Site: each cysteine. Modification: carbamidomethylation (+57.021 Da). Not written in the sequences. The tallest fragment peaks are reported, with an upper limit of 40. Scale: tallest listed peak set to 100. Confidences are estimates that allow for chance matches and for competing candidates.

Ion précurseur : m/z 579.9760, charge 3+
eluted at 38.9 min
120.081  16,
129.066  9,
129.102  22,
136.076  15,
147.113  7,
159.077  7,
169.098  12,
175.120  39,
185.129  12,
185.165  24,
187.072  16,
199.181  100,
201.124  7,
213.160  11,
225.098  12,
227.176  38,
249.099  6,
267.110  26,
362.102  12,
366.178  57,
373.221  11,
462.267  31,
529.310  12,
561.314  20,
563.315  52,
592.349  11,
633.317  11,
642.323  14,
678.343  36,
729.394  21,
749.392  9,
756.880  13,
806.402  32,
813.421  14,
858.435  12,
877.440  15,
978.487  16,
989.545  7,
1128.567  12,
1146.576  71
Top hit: LLVEHPATAGADTSSLR
Probability: 0.99
Elemental formula: C74H124N22O26; Residues the ladder does not order: V3-E4, P6-A7, S14-L16
Fragment annotation: 175.120 y1 | 462.267 y4 | 563.315 y5 | 678.343 y6 | 806.402 y8 | 877.440 y9 | 978.487 y10 | 1146.576 y12 | 642.323 y13(2+) | 227.176 b2 | 592.349 b5 | 989.545 b10 | 1128.567 y12-H2O | 633.317 y13-H2O(2+) | 199.181 a2 | 129.066 AG internal | 159.077 AD-CO internal | 169.098 PA internal | 185.165 LV-CO internal | 187.072 AD internal | 201.124 SL internal | 213.160 LV internal | 249.099 EH-H2O internal | 267.110 EH internal | 366.178 VEH internal

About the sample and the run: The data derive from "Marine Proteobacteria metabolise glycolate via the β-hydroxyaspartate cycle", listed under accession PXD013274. Taxon: Paracoccus denitrificans PD1222. The sample: strain: PD1222; material: cells; time: mid-exponential phase; extract: SDS lysate, tryptic peptides (SP3). Digestion of the proteins employed trypsin. Spectra from Q Exactive.